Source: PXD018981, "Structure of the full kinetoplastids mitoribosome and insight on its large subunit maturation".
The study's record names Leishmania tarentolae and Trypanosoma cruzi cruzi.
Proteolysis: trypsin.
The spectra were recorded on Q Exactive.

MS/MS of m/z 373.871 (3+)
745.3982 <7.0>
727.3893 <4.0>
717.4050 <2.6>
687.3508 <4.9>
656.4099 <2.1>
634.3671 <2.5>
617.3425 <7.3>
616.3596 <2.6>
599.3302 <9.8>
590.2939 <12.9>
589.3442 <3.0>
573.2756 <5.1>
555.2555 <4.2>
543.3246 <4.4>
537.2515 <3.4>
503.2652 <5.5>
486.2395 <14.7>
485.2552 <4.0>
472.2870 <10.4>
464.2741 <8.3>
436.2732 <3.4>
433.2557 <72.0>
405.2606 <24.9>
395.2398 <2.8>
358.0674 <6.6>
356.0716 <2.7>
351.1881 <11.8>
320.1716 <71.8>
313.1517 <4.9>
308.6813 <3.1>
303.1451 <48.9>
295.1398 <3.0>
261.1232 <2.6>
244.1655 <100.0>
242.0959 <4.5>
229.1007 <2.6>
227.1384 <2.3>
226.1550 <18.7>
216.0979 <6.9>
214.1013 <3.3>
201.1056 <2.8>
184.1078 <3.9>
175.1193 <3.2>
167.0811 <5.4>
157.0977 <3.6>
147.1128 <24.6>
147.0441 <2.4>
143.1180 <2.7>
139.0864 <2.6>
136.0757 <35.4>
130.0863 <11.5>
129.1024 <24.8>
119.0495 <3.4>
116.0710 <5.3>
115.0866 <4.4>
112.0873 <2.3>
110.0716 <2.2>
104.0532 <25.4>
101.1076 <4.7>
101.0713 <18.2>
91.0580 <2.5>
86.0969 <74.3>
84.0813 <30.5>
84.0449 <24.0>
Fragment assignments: 147.1128 is y1; 244.1655 is y2; 503.2652 is y4; 590.2939 is y5; 687.3508 is y6; 320.1716 is b2; 433.2557 is b3; 617.3425 is b5; 745.3982 is b6; 129.1024 is y1-H2O; 130.0863 is y1-NH3; 226.1550 is y2-H2O; 227.1384 is y2-NH3; 485.2552 is y4-H2O; 486.2395 is y4-NH3; 573.2756 is y5-NH3; 303.1451 is b2-NH3; 599.3302 is b5-H2O; 727.3893 is b6-H2O; 405.2606 is a3; 589.3442 is a5; 717.4050 is a6; 201.1056 is MP-CO internal; 216.0979 is SQ internal; 229.1007 is MP internal; 295.1398 is PSQ-H2O internal; 313.1517 is PSQ internal; 84.0449 is immonium Q-NH3; 84.0813 is immonium K-NH3; 86.0969 is immonium L/I; 101.0713 is immonium Q; 101.1076 is immonium K; 104.0532 is immonium M; 112.0873 is immonium R-NH3; 136.0757 is immonium Y
Candidates:
1. YRIPSQMPK - 99%
Chemical formula: C50H82N14O13S
Theoretical neutral mass: 1118.5906 Da
Bonds covered: 7 of 8
From protein: Uncharacterized protein (LtaPh_3300100, A0A640KW45)
Position in protein: 14-22
Organism: Leishmania tarentolae
Measured neutral mass: 1118.591 Da
Likely also present: RGHLLAPLSR [z=3] - 175.1193 is y1; 351.1881 is b3; 464.2741 is b4; 472.2870 is y4; 543.3246 is y5; 656.4099 is y6